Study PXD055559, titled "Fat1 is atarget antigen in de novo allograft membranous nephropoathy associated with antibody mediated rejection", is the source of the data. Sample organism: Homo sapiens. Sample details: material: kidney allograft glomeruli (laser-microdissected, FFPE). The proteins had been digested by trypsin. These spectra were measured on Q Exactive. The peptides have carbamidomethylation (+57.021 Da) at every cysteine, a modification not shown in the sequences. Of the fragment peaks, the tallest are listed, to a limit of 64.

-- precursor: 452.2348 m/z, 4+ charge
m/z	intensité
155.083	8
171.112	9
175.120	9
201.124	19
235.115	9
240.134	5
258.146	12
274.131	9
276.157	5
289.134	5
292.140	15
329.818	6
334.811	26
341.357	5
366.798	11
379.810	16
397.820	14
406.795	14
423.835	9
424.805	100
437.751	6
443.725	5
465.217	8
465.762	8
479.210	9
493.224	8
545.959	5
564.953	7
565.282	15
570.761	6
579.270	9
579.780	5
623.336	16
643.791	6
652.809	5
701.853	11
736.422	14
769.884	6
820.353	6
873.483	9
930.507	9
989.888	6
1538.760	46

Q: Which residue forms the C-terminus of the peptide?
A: K, lysine.

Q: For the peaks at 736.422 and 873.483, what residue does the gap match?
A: The distance between the peaks is 137.061, which fits the residue mass of histidine (H), 137.059.

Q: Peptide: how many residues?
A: 17 amino acid residues.

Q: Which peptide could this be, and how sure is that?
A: LGPHAGDVEGHLSFLEK, 0.99

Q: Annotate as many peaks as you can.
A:
171.112 → b2
258.146 → y2-18
276.157 → y2
292.140 → GPH internal
465.762 → y8^2
564.953 → y16^3
623.336 → y5
736.422 → y6
769.884 → y14^2
873.483 → y7
930.507 → y8
1538.760 → y14

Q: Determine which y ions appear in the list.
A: y2, y5, y6, y7, y8, y14 and y16.

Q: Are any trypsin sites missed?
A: Missed sites: 0.

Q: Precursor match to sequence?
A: theoretical_mz=452.2350; error=-0.4 ppm.